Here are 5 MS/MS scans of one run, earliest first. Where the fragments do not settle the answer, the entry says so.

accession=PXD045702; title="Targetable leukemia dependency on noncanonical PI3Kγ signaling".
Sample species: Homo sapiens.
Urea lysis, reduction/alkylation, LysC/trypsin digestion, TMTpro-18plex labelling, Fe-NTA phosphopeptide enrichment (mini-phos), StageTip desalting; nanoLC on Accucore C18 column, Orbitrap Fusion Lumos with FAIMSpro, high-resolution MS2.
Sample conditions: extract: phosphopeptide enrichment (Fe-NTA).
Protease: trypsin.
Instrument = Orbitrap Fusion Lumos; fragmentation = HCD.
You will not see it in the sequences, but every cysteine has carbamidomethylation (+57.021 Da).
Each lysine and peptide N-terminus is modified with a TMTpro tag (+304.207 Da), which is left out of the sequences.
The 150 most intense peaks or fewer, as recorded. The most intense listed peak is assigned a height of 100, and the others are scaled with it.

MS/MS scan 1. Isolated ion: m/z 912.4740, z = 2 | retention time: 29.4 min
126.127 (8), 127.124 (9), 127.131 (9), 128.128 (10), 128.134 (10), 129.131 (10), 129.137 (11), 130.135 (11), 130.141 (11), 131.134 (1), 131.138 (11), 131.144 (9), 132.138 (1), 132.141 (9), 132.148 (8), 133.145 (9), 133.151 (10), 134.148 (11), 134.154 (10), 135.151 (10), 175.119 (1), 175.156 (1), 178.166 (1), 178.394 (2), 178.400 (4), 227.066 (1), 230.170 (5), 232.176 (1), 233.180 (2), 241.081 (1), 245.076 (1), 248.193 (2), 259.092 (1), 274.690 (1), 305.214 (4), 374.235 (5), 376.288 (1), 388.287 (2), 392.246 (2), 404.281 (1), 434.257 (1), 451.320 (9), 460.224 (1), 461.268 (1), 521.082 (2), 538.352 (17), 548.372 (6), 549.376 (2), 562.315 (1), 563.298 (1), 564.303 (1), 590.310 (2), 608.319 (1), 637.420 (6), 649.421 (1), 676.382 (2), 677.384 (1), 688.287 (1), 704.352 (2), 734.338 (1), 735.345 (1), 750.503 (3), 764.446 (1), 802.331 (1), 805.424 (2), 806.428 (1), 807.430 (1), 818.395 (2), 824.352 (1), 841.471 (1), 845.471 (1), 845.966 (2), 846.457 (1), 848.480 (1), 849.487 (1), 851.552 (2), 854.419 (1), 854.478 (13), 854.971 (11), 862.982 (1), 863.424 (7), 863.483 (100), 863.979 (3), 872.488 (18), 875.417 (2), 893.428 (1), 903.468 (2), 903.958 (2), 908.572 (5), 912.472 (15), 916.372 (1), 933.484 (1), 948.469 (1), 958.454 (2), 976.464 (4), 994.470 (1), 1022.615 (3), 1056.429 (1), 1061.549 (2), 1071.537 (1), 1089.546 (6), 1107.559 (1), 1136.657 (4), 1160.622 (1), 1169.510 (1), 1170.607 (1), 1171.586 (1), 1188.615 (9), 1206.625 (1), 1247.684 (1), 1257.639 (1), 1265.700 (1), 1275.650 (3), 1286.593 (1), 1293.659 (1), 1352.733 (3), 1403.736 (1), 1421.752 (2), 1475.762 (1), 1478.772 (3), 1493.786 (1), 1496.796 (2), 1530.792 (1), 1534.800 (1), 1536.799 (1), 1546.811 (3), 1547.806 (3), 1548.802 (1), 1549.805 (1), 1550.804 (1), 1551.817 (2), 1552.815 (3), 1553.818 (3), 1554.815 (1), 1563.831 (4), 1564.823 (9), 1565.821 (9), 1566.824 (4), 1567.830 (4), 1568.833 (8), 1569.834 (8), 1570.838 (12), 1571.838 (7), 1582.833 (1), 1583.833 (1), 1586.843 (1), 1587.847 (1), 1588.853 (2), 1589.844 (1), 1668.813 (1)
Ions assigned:
y1: 451.320
y2: 538.352
y3: 637.420
y4: 750.503
y5: 851.552
y6: 908.572
y7: 1022.615
y8: 1136.657
y9: 1265.700
y10: 1352.733
b3: 688.287
b4: 802.331
b5: 916.372
b9: 1286.593
y9-H2O: 1247.684
b2-H3PO4: 461.268
b3-H3PO4: 590.310
b4-H3PO4: 704.352
b5-H3PO4: 818.395
b6-H3PO4: 875.417
b7-H3PO4: 976.464
b7-H2O: 1056.429
b8-H3PO4: 1089.546
b8-H2O: 1169.510
b9-H3PO4: 1188.615
b10-H3PO4: 1275.650
prec-H3PO4++: 863.483
prec-H2O++: 903.468
prec-NH3++: 903.958
prec++: 912.472
whole tag: 305.214
reporter ion: 126.127
reporter ion: 127.124
reporter ion: 127.131
reporter ion: 128.128
reporter ion: 128.134
reporter ion: 129.131
reporter ion: 129.137
reporter ion: 130.135
reporter ion: 130.141
reporter ion: 131.134
reporter ion: 131.138
reporter ion: 131.144
reporter ion: 132.138
reporter ion: 132.141
reporter ion: 132.148
reporter ion: 133.145
reporter ion: 133.151
reporter ion: 134.148
reporter ion: 134.154
reporter ion: 135.151
prec-H3PO4++ iso1: 863.979
Best match: S[Phospho]SENNGTLVSK (70%) or SS[Phospho]ENNGTLVSK (25%)
The fragments leave the site open.

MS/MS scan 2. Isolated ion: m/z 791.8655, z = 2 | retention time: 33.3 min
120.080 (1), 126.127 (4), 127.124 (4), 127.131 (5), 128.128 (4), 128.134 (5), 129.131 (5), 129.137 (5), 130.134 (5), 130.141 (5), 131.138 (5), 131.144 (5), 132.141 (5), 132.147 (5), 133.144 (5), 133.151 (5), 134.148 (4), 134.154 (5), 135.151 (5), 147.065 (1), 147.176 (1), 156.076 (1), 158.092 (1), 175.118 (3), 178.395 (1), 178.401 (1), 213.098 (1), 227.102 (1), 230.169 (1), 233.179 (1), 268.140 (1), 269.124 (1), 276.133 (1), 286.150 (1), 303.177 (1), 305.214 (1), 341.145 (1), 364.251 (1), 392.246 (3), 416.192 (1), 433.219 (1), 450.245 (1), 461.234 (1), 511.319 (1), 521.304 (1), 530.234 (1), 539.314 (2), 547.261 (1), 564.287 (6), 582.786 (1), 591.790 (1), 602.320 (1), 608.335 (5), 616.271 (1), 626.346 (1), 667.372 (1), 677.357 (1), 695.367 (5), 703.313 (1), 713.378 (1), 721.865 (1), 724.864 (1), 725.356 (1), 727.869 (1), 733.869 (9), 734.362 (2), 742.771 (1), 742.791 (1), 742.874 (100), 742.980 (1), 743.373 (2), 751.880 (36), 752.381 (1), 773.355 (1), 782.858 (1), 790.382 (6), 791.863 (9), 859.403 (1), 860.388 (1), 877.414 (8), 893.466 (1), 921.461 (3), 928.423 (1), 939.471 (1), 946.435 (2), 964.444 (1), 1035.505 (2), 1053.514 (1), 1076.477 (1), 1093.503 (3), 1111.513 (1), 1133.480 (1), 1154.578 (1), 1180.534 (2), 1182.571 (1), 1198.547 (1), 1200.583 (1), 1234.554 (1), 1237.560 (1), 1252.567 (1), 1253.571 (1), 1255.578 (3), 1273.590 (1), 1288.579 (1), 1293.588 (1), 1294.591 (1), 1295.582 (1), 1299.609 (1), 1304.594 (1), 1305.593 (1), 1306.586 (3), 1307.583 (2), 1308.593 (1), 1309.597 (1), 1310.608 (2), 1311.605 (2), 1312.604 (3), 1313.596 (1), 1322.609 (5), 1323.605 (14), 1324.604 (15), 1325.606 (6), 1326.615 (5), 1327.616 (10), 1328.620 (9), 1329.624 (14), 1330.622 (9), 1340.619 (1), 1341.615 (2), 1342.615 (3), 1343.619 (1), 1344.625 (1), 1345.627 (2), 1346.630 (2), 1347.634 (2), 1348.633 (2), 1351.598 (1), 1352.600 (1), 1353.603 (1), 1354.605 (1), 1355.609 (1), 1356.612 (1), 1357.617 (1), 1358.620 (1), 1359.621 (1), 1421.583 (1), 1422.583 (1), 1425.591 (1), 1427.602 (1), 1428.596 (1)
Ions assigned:
y1: 175.118
y2: 303.177
y3: 450.245
y4: 564.287
y7: 877.414
b1: 392.246
b2: 539.314
b7: 1133.480
y1-NH3: 158.092
y2-NH3: 286.150
y3-NH3: 433.219
y4-NH3: 547.261
y6-NH3: 773.355
y7-H2O: 859.403
y7-NH3: 860.388
y8-H3PO4: 946.435
y9-H3PO4: 1093.503
b2-H2O: 521.304
b3-H3PO4: 608.335
b4-H3PO4: 695.367
b6-H3PO4: 921.461
b7-H3PO4: 1035.505
b8-H3PO4: 1182.571
a1: 364.251
a2: 511.319
prec-H3PO4++: 742.874
prec-H2O++: 782.858
prec++: 791.863
int(PE): 227.102
int(FQ): 276.133
int(PEN): 341.145
int(PENFQ): 616.271
immonium F: 120.080
whole tag: 305.214
reporter ion: 126.127
reporter ion: 127.124
reporter ion: 127.131
reporter ion: 128.128
reporter ion: 128.134
reporter ion: 129.131
reporter ion: 129.137
reporter ion: 130.134
reporter ion: 130.141
reporter ion: 131.138
reporter ion: 131.144
reporter ion: 132.141
reporter ion: 132.147
reporter ion: 133.144
reporter ion: 133.151
reporter ion: 134.148
reporter ion: 134.154
reporter ion: 135.151
prec-H3PO4++ iso1: 743.373
Best match: SFS[Phospho]SPENFQR (98%)
Theoretical neutral mass: 1581.7149 Da

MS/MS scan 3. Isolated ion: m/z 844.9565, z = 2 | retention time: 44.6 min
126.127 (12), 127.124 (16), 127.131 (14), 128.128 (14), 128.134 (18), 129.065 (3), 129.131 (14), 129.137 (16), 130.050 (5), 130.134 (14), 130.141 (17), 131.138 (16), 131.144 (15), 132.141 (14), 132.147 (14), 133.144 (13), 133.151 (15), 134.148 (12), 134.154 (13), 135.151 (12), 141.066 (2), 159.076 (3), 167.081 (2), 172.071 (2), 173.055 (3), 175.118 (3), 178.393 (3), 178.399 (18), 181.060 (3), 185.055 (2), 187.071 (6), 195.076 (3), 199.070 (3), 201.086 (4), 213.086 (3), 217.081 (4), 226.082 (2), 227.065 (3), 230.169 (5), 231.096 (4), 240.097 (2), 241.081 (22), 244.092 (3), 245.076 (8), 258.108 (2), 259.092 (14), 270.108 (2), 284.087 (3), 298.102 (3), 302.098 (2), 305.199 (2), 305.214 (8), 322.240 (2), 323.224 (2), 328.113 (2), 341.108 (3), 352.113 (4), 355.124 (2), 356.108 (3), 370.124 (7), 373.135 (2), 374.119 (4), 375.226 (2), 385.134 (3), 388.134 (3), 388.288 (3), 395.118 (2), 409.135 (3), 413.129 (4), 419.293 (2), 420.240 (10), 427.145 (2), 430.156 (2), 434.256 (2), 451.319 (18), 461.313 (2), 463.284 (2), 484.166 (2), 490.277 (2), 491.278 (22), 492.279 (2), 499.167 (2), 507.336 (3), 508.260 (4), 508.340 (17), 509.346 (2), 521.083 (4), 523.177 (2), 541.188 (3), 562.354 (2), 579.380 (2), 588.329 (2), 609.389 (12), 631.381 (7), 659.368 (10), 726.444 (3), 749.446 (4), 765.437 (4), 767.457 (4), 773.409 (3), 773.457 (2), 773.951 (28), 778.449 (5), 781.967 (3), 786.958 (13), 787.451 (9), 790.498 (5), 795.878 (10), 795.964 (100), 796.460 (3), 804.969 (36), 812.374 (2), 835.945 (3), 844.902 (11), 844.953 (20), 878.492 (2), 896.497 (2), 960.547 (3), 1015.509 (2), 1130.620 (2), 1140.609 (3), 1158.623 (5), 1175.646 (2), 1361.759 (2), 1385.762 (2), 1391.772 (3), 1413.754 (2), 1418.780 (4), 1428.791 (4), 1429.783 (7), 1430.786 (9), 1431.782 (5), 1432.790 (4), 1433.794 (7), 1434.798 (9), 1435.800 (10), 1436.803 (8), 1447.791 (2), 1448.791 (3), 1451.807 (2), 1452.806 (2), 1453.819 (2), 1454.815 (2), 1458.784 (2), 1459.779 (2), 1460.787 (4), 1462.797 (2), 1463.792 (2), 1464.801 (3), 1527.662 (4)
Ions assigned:
y1: 451.319
y2: 579.380
y3: 726.444
y5: 960.547
b1: 461.313
b2: 562.354
y7-H3PO4: 1130.620
b3-H3PO4: 631.381
b4-H3PO4: 778.449
b7-H3PO4: 1140.609
prec-H3PO4++: 795.964
prec-H2O++: 835.945
prec++: 844.953
whole tag: 305.214
reporter ion: 126.127
reporter ion: 127.124
reporter ion: 127.131
reporter ion: 128.128
reporter ion: 128.134
reporter ion: 129.131
reporter ion: 129.137
reporter ion: 130.134
reporter ion: 130.141
reporter ion: 131.138
reporter ion: 131.144
reporter ion: 132.141
reporter ion: 132.147
reporter ion: 133.144
reporter ion: 133.151
reporter ion: 134.148
reporter ion: 134.154
reporter ion: 135.151
prec-H3PO4++ iso1: 796.460
Best match: RTS[Phospho]FSFQK (70%) or RT[Phospho]SFSFQK (25%)
The fragments leave the site open.

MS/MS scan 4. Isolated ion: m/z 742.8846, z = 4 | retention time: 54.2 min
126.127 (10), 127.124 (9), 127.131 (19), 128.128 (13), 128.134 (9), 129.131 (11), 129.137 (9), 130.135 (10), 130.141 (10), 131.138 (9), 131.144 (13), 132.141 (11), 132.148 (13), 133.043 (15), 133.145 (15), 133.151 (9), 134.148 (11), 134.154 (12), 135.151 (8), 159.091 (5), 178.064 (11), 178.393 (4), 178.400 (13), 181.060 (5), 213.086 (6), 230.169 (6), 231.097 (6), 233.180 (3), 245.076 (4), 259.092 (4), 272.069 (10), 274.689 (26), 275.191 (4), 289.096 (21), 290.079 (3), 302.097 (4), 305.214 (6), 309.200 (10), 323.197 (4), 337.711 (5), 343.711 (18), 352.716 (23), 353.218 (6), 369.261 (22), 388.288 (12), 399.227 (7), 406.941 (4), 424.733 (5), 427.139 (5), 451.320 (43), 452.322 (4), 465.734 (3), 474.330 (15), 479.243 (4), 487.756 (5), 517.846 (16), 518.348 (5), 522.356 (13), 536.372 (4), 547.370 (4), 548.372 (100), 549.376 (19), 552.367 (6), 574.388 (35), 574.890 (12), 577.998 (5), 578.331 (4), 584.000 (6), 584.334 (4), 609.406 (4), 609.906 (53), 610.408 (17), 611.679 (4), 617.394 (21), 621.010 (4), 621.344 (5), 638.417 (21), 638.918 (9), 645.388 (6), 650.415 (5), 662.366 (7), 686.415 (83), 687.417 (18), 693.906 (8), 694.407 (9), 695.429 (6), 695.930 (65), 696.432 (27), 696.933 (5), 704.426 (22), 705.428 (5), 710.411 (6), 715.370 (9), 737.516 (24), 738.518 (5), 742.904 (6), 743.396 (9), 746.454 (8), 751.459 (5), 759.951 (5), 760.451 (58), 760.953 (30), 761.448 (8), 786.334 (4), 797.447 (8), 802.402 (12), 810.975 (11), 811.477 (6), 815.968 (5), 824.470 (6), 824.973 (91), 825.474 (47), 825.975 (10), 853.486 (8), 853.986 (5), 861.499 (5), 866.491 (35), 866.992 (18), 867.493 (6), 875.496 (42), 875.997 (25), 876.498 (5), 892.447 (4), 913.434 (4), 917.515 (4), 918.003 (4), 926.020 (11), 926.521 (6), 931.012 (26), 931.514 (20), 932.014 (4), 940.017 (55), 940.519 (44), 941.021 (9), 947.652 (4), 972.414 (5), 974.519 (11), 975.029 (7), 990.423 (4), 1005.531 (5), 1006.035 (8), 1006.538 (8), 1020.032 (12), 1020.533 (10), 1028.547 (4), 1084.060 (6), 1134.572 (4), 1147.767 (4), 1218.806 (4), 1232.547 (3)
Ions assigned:
y1: 451.320
y2: 548.372
y2++: 274.689
y3: 715.370
y4: 802.402
y5++: 465.734
b1: 737.516
b1++: 369.261
b3: 947.652
b3++: 474.330
b4++: 517.846
b5: 1147.767
b5++: 574.388
b6: 1218.806
b6++: 609.906
b7++: 638.417
b8++: 695.930
b9++: 760.451
b10++: 824.973
b11++: 875.496
b12++: 940.017
b13++: 1020.032
b14++: 1084.060
y3-H3PO4: 617.394
y3-H3PO4++: 309.200
y4-H3PO4: 704.426
y4-H3PO4++: 352.716
y5-NH3: 913.434
b10-H2O++: 815.968
b11-H2O++: 866.491
b12-H2O++: 931.012
int(ET-H2O): 213.086
int(ET): 231.097
int(DE): 245.076
int(EE): 259.092
int(EC-H2O): 272.069
int(CQ): 289.096
int(EC): 290.079
int(GDE): 302.097
immonium C(cam): 133.043
whole tag: 305.214
reporter ion: 126.127
reporter ion: 127.124
reporter ion: 127.131
reporter ion: 128.128
reporter ion: 128.134
reporter ion: 129.131
reporter ion: 129.137
reporter ion: 130.135
reporter ion: 130.141
reporter ion: 131.138
reporter ion: 131.144
reporter ion: 132.141
reporter ion: 132.148
reporter ion: 133.145
reporter ion: 133.151
reporter ion: 134.148
reporter ion: 134.154
reporter ion: 135.151
y2++ iso1: 275.191
y4-H3PO4++ iso1: 353.218
y1 iso1: 452.322
b4++ iso1: 518.348
y2 iso1: 549.376
b5++ iso1: 574.890
b6++ iso1: 610.408
b7++ iso1: 638.918
b8++ iso1: 696.432
b8++ iso2: 696.933
y4-H3PO4 iso1: 705.428
b1 iso1: 738.518
b9++ iso1: 760.953
b9++ iso2: 761.448
b10++ iso1: 825.474
b10++ iso2: 825.975
b11-H2O++ iso1: 866.992
b11-H2O++ iso2: 867.493
b11++ iso1: 875.997
b11++ iso2: 876.498
b12-H2O++ iso1: 931.514
b12-H2O++ iso2: 932.014
b12++ iso1: 940.519
b12++ iso2: 941.021
b13++ iso1: 1020.533
Best match: KPLSLAGDEETECQSS[Phospho]PK (99%)
Theoretical neutral mass: 2967.5082 Da
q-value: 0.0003

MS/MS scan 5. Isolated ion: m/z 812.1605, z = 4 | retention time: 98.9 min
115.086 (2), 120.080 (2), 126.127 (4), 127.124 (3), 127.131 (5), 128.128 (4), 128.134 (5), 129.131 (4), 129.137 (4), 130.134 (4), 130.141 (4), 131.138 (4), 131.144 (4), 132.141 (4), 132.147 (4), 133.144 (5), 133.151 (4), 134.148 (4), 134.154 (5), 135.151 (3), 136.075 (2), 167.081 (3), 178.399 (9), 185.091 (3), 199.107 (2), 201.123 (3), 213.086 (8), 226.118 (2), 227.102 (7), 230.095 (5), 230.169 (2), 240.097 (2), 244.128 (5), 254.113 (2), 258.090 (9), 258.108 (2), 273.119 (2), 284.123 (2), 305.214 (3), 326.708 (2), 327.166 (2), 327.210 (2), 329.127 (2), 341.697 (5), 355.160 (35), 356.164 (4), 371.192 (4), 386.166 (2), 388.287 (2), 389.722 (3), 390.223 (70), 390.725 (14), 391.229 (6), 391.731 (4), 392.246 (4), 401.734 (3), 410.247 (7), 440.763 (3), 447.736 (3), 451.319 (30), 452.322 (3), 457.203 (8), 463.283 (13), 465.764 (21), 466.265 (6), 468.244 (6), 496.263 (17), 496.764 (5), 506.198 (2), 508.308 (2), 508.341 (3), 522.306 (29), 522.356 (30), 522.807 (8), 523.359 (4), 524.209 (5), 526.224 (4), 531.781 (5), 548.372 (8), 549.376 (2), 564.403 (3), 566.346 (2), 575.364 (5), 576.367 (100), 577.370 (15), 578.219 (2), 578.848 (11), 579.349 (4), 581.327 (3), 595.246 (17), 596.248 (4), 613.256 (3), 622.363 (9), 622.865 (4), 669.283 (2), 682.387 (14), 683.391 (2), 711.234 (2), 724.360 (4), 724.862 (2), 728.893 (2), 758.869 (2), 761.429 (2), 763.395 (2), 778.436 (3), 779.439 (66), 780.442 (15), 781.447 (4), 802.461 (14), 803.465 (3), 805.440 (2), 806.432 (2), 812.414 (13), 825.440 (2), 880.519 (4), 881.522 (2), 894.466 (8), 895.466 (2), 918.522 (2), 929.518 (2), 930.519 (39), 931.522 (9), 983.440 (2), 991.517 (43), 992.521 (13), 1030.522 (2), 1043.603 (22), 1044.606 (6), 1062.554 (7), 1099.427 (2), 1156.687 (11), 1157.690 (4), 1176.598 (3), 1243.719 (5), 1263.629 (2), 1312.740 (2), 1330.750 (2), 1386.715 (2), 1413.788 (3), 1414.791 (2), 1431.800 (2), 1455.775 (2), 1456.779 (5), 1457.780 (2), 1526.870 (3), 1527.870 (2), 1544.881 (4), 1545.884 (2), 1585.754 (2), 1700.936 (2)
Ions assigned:
y1: 451.319
y2: 522.356
y3: 682.387
y3++: 341.697
y4: 779.439
y4++: 390.223
y5: 894.466
y5++: 447.736
y6: 991.517
y6++: 496.263
y7: 1062.554
y7++: 531.781
y8: 1176.598
y9: 1263.629
y11++: 724.360
b1: 392.246
b2: 463.283
b3: 576.367
b5: 802.461
b6: 930.519
b7: 1043.603
b8: 1156.687
b9: 1243.719
b10: 1330.750
b11: 1431.800
b12: 1544.881
y4-H2O: 761.429
y12-H3PO4++: 758.869
b10-H2O: 1312.740
b11-H2O: 1413.788
b12-H2O: 1526.870
b14-H3PO4: 1700.936
a3: 548.372
int(PS-H2O): 167.081
int(PS): 185.091
int(PE-CO): 199.107
int(IS): 201.123
int(PD): 213.086
int(PE): 227.102
int(PC-CO): 230.095
int(EQ-H2O): 240.097
int(PC): 258.090
int(EQ): 258.108
int(SNA): 273.119
int(APD): 284.123
int(PCA): 329.127
int(PEQ): 355.160
int(EQI): 371.192
int(PSSN): 386.166
int(PSSNA): 457.203
int(IPEQ): 468.244
int(PEQII): 581.327
whole tag: 305.214
reporter ion: 126.127
reporter ion: 127.124
reporter ion: 127.131
reporter ion: 128.128
reporter ion: 128.134
reporter ion: 129.131
reporter ion: 129.137
reporter ion: 130.134
reporter ion: 130.141
reporter ion: 131.138
reporter ion: 131.144
reporter ion: 132.141
reporter ion: 132.147
reporter ion: 133.144
reporter ion: 133.151
reporter ion: 134.148
reporter ion: 134.154
reporter ion: 135.151
int(PEQ) iso1: 356.164
y4++ iso1: 390.725
y4++ iso2: 391.229
y4++ iso3: 391.731
y1 iso1: 452.322
y6++ iso1: 496.764
y2 iso1: 523.359
a3 iso1: 549.376
b3 iso1: 577.370
y3 iso1: 683.391
y11++ iso1: 724.862
y4 iso1: 780.442
y4 iso2: 781.447
b5 iso1: 803.465
y5 iso1: 895.466
b6 iso1: 931.522
y6 iso1: 992.521
b7 iso1: 1044.606
b8 iso1: 1157.690
b11-H2O iso1: 1414.791
b12-H2O iso1: 1527.870
b12 iso1: 1545.884
Best match: SAIPEQIISSTLSS[Phospho]PSSNAPDPCAK (90%) or SAIPEQIISSTLS[Phospho]SPSSNAPDPCAK (5%)
The fragments leave the site open.
Theoretical neutral mass: 3244.6184 Da
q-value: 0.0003